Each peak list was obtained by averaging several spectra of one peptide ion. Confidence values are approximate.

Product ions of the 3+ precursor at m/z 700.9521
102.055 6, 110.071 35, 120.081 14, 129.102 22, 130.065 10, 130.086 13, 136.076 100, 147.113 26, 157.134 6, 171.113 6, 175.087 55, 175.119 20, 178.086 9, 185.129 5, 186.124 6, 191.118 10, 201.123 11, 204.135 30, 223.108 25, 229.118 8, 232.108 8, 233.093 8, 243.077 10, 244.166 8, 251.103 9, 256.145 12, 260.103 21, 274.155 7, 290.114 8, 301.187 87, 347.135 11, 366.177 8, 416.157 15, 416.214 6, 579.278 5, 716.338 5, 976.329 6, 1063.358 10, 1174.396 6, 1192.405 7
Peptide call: YSG[Oxidation]WVESSDNDEHYDPGK - 0.90
Chemical formula: C90H121N23O36 | Theoretical neutral mass: 2099.8345 Da | Explained intensity: 68% | Backbone bonds with an ion: 7 of 17 | Protein match: Protease 7 (ompT, P09169) | Residues: 220-237
Assigned peaks: 147.113 y1, 204.135 y2, 301.187 y3, 416.214 y4, 579.278 y5, 716.338 y6, 251.103 b2, 129.102 y1-H2O, 130.086 y1-NH3, 186.124 y2-H2O, 233.093 b2-H2O, 223.108 a2, 201.123 int(VE-CO), 229.118 int(VE), 232.108 int(G[Oxidation]W-CO), 260.103 int(G[Oxidation]W), 347.135 int(SG[Oxidation]W), 416.157 int(HYD), 102.055 E immonium, 110.071 H immonium, 136.076 Y immonium

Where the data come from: The sample is from Escherichia coli. These are HCD spectra.